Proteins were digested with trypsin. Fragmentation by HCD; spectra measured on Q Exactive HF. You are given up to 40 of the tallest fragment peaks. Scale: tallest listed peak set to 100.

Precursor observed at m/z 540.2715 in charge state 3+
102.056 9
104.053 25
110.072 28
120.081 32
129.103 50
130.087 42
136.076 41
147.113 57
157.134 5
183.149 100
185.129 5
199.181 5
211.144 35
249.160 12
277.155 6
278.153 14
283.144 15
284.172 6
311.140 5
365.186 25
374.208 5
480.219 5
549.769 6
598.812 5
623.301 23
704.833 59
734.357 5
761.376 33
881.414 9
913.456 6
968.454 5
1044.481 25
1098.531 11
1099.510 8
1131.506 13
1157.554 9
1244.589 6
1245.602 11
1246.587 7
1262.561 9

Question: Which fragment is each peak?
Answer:
m/z 147.11: y1
m/z 278.15: y2
m/z 365.19: y3
m/z 1098.53: y9
m/z 549.77: y9^2
m/z 1245.60: y10
m/z 623.30: y10^2
m/z 704.83: y11^2
m/z 761.38: y12^2
m/z 211.14: b2
m/z 374.21: b3
m/z 129.10: y1-H2O
m/z 130.09: y1-NH3
m/z 183.15: a2
m/z 249.16: internal LY-CO
m/z 277.16: internal LY
m/z 283.14: internal YF-CO
m/z 311.14: internal YF
m/z 104.05: imm. M
m/z 120.08: imm. F
m/z 136.08: imm. Y

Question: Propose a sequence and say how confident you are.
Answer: PLYFADRLYDSMK [confident]

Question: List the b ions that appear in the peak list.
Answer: b2 and b3.

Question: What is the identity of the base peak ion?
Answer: Assignment for m/z 183.149: a2, i.e. the first 2 residues (PL), charge 1+, minus CO.

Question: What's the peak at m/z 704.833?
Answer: m/z 704.833: y11^2, the last 11 residues (YFADRLYDSMK), charge 2+.

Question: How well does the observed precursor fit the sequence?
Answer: Against the calculated m/z of 540.2693, the error is +4.0 ppm.